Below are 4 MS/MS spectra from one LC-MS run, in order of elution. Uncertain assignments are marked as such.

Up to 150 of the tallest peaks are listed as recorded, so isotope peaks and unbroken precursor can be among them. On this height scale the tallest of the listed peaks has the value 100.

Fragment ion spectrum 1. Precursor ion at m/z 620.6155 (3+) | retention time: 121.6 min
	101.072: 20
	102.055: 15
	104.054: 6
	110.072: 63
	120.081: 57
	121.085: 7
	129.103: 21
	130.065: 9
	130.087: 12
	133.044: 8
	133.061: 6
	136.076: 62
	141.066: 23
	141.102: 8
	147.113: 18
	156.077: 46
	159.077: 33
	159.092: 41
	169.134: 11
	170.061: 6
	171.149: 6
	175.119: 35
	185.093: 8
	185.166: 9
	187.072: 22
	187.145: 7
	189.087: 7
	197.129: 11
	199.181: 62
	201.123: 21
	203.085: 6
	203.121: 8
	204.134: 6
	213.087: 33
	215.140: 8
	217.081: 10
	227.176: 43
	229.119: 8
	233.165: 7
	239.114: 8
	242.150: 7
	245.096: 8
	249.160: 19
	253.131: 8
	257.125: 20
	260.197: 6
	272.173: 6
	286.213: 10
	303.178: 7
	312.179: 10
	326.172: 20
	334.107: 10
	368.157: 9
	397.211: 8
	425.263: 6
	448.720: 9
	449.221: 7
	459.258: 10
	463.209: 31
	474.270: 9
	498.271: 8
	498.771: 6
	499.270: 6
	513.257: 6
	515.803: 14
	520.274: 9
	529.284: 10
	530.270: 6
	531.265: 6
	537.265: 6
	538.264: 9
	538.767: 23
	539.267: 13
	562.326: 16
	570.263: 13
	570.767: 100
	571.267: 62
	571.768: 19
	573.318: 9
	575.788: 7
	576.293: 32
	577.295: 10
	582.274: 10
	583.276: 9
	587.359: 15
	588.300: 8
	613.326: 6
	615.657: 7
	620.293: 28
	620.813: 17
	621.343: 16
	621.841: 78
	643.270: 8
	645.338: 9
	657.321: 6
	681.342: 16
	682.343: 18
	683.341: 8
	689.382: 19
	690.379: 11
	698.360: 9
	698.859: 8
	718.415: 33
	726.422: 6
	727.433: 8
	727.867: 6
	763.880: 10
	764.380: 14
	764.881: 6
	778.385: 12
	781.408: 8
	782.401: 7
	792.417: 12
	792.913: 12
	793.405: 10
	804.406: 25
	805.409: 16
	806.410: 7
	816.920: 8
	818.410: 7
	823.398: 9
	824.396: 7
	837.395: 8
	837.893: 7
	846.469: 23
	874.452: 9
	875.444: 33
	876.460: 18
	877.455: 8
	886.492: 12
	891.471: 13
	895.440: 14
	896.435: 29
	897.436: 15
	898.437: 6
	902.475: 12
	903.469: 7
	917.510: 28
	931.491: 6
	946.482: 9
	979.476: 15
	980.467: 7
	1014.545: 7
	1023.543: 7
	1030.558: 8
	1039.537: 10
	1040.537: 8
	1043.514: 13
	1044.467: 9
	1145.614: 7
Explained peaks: y1 +H at 156.077 | y2 +T at 257.125 | y4 +LQ at 498.271 | y5 +F at 645.338 | y8 +GSL at 902.475 | y9 +H at 1039.537 | y9²⁺ at 520.274 | y12²⁺ +DLQ at 698.360 | y13²⁺ +M at 763.880 | y14²⁺ +M(+15.99) at 837.395 | b2 +GE at 187.072 | b3 +M(+15.99) at 334.107 | y2-H2O at 239.114 | y3-NH3 at 368.157 | y10-NH3²⁺ at 575.788 | a2 at 159.077 | imm Q at 101.072 | imm E at 102.055 | imm M at 104.054 | imm H at 110.072 | imm F at 120.081 | imm F M+1 at 121.085 | y12²⁺ M+1 at 698.859 | y13²⁺ M+1 at 764.380 | y13²⁺ M+2 at 764.881 | y14²⁺ M+1 at 837.893 | y9 M+1 at 1040.537
What it could be:
  GEM(+15.99)MDLQHGSLFLQTH [highly likely]
Monoisotopic mass: 1858.8342 Da
Backbone bonds with an ion: 9 of 15
From protein: L-lactate dehydrogenase B chain (LDHB, P00337)
Protein's organism: Gallus gallus
Termini: one end was not made by the enzyme

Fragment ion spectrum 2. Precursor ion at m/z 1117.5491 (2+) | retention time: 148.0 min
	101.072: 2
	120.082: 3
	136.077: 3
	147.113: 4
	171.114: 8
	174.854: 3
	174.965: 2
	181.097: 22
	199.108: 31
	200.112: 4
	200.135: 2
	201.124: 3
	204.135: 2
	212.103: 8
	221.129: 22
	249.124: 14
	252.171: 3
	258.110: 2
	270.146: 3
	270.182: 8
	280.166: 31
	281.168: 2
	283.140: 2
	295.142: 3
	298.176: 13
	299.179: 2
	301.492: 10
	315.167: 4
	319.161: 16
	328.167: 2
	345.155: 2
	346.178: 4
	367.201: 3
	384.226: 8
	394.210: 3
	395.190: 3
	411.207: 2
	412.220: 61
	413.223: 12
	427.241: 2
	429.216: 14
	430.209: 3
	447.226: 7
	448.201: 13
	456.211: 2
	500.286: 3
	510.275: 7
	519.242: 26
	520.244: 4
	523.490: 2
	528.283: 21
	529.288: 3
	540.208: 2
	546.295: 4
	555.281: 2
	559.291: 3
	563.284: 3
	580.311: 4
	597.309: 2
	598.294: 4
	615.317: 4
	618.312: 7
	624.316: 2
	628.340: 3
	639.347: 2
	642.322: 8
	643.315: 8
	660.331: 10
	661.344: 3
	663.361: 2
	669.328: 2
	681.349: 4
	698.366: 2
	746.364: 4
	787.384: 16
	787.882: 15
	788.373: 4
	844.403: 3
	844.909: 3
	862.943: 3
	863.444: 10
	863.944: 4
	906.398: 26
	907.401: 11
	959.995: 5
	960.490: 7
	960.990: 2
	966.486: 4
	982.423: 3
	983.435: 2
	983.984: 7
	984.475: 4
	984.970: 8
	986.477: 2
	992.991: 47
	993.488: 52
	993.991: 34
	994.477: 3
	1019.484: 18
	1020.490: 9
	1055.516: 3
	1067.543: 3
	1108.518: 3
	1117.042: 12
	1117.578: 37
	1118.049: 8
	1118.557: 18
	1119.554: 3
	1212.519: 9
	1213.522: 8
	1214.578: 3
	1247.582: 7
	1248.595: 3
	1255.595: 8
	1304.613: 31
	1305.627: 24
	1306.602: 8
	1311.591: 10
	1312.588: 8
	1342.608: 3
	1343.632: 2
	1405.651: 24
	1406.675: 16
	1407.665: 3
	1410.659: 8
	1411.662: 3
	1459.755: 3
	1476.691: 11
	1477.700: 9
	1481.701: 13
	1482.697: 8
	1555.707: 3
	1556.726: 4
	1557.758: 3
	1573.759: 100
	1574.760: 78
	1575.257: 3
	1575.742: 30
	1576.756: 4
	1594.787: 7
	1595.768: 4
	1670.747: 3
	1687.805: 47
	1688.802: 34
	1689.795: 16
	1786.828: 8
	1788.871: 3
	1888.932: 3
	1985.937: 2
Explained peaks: y1 +K at 147.113 | y3 +GD at 319.161 | y4 +E at 448.201 | y5 +A at 519.242 | y6 +V at 618.312 | y7 +Q at 746.364 | y8 +C(+57.02) at 906.398 | y9 +I at 1019.484 | y11 +EV at 1247.582 | y12 +G at 1304.613 | y13 +T at 1405.651 | y14 +A at 1476.691 | y15 +P at 1573.759 | y15²⁺ at 787.384 | y16 +N at 1687.805 | y16²⁺ at 844.403 | y19²⁺ +PTV at 992.991 | b2 +TF at 249.124 | b3 +P at 346.178 | b4 +T at 447.226 | b5 +V at 546.295 | b6 +N at 660.331 | y15-NH3 at 1556.726 | y16-NH3 at 1670.747 | y19-H2O²⁺ at 983.984 | b3-H2O at 328.167 | b4-H2O at 429.216 | b5-H2O at 528.283 | b6-H2O at 642.322 | b6-NH3 at 643.315 | a2 at 221.129 | p-NH3²⁺ at 1108.518 | p²⁺ at 1117.042 | internal VA at 171.114 | internal PT-H2O at 181.097 | internal PT at 199.108 | internal TV at 201.124 | internal NP at 212.103 | internal AEG at 258.110 | internal PAT at 270.146 | internal PTV-H2O at 280.166 | internal NPA at 283.140 | internal PTV at 298.176 | internal TVN at 315.167 | internal PTVN at 412.220 | internal PATGE at 456.211 | internal PATGEV at 555.281 | internal PTVNPA at 580.311 | imm Q at 101.072 | imm F at 120.082 | internal PT M+1 at 200.112 | internal PTV-H2O M+1 at 281.168 | internal PTV M+1 at 299.179 | internal PTVN M+1 at 413.223 | y5 M+1 at 520.244 | b5-H2O M+1 at 529.288 | y15²⁺ M+1 at 787.882 | y16²⁺ M+1 at 844.909 | y8 M+1 at 907.401 | y19²⁺ M+1 at 993.488 | y19²⁺ M+2 at 993.991 | y9 M+1 at 1020.490 | y11 M+1 at 1248.595 | y12 M+1 at 1305.627 | y14 M+1 at 1477.700 | y15 M+1 at 1574.760 | y16 M+1 at 1688.802 | y16 M+2 at 1689.795
What it could be:
  TFPTVNPATGEVIC(+57.02)QVAEGDK at M+1 [almost certain]
Monoisotopic mass: 2232.0732 Da
Backbone bonds with an ion: 17 of 20
From protein: aldehyde dehydrogenase (NAD(+)) (ALDH2, A0A8V1ABW8)
Protein's organism: Gallus gallus

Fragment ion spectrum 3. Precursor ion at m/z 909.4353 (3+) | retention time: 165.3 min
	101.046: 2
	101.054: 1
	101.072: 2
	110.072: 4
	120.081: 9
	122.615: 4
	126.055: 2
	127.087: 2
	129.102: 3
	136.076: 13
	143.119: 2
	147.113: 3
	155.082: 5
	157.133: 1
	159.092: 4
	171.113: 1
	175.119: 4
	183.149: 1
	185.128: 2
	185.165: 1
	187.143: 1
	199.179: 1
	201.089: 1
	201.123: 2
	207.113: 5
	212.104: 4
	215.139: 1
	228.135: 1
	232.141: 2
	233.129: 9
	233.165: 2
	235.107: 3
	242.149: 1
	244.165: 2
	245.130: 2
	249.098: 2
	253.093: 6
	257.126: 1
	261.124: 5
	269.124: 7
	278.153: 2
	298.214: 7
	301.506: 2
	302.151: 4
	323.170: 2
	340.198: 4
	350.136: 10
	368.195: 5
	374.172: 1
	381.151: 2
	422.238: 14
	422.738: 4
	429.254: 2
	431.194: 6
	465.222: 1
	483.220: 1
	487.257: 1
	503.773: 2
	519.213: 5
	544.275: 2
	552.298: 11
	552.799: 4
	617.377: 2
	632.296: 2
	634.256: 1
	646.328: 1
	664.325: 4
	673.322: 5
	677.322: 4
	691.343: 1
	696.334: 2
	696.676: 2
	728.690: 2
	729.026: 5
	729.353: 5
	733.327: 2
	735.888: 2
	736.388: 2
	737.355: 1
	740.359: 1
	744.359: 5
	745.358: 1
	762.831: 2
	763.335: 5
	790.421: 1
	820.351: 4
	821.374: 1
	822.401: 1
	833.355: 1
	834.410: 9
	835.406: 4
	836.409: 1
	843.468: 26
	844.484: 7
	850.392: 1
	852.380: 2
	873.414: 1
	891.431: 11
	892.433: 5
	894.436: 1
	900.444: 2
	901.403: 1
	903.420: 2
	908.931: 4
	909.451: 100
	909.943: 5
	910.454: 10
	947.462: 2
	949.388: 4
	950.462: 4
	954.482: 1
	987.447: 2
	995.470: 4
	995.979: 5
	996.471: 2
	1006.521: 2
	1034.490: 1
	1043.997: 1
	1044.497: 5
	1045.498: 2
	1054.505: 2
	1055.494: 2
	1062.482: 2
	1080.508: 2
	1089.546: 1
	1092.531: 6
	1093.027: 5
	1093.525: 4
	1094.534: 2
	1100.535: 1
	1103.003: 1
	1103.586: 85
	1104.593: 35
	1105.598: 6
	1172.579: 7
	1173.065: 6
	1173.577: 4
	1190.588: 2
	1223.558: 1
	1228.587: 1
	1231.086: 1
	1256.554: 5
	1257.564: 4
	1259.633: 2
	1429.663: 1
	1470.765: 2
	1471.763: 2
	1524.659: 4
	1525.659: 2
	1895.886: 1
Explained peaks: y1 +R at 175.119 | y2 +G at 232.141 | y5 +SK(+57.02)I at 617.377 | y7 +PE at 843.468 | y7²⁺ at 422.238 | y8 +Y at 1006.521 | y8²⁺ at 503.773 | y9 +P at 1103.586 | y9²⁺ at 552.298 | y13 at 1470.765 | y13²⁺ at 735.888 | b2 +GP at 155.082 | b3 +F at 302.151 | b4 +E at 431.194 | b5 +L at 544.275 | b6 +E at 673.322 | b7 +A at 744.359 | b8 +F at 891.431 | b9 +Y at 1054.505 | b11 +SD at 1256.554 | b14 +PNG at 1524.659 | b8-H2O at 873.414 | a2 at 127.087 | internal IG-CO at 143.119 | internal IG at 171.113 | internal EA at 201.089 | internal PN at 212.104 | internal PY-CO at 233.129 | internal PF at 245.130 | internal PY at 261.124 | internal PNG at 269.124 | internal PNGV at 368.195 | internal PFE at 374.172 | internal PFEL at 487.257 | imm F at 120.081 | imm Y at 136.076 | y7²⁺ M+1 at 422.738 | y9²⁺ M+1 at 552.799 | y13²⁺ M+1 at 736.388 | b7 M+1 at 745.358 | b8 M+1 at 892.433 | y9 M+1 at 1104.593 | y9 M+2 at 1105.598 | b11 M+1 at 1257.564 | y13 M+1 at 1471.763 | b14 M+1 at 1525.659
What it could be:
  GPFELEAFYSDPNGVPYPESK(+57.02)IGR [less likely]

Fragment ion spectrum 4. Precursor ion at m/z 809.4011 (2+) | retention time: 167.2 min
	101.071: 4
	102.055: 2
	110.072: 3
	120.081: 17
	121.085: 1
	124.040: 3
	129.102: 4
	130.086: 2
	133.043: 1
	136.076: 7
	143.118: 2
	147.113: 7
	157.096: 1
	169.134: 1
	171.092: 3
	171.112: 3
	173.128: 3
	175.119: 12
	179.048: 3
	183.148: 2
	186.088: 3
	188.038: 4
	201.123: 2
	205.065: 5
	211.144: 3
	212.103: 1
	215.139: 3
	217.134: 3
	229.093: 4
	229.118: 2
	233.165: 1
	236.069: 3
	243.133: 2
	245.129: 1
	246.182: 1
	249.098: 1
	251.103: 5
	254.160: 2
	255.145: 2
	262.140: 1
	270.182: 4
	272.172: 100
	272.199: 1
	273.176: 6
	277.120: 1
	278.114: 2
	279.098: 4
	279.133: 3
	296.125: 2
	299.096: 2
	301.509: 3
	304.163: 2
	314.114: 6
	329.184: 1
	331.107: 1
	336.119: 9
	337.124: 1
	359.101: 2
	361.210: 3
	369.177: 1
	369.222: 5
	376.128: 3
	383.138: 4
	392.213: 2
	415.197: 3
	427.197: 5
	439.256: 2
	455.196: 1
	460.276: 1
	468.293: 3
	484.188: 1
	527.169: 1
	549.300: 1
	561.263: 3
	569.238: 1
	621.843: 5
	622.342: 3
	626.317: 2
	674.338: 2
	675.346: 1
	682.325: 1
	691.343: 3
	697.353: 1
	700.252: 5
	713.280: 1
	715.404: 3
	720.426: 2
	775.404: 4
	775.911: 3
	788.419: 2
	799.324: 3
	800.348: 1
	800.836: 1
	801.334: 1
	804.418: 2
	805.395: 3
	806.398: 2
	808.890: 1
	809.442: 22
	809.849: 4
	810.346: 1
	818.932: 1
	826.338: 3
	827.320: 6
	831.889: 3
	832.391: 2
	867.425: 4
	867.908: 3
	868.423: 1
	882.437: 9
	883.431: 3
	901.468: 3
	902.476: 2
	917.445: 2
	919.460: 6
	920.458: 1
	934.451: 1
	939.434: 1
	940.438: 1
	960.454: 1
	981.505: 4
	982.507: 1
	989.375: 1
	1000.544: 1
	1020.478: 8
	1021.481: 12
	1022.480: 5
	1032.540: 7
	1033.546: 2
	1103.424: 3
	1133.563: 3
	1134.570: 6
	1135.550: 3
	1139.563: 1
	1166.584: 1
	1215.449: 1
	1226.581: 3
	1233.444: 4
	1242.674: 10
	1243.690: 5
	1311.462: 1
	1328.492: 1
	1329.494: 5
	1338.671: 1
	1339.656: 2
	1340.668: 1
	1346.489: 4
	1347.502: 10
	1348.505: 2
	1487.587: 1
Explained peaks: y1 +K at 147.113 | y2 +D at 262.140 | y3 +V at 361.210 | y4 +V at 460.276 | y6 +C(+57.02)A at 691.343 | y7 +I at 804.418 | y8 +D at 919.460 | y9 +L at 1032.540 | y11 +PL at 1242.674 | y11²⁺ at 621.843 | b2 +GM(+15.99) at 205.065 | b4 +GN at 376.128 | y1-H2O at 129.102 | y1-NH3 at 130.086 | b4-NH3 at 359.101 | b6-NH3 at 569.238 | b7-NH3 at 682.325 | b13-H2O at 1338.671 | b13-NH3 at 1339.656 | imm C(cam) at 133.043 | y11²⁺ M+1 at 622.342 | y8 M+1 at 920.458 | y9 M+1 at 1033.546 | b13-NH3 M+1 at 1340.668
What it could be:
  GM(+15.99)GNPLLDIC(+57.02)AVVDK [highly likely]
Monoisotopic mass: 1616.7902 Da
Backbone bonds with an ion: 10 of 14
Termini: one end was not made by the enzyme

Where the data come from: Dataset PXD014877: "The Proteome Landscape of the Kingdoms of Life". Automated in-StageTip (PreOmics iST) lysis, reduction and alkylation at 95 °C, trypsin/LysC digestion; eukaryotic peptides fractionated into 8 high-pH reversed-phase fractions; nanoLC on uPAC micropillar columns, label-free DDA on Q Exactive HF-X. Conditions of this sample: organism: Gallus gallus; fraction: high-pH fraction 7. Protein digestion was performed with trypsin. For these spectra the fragmentation method was HCD.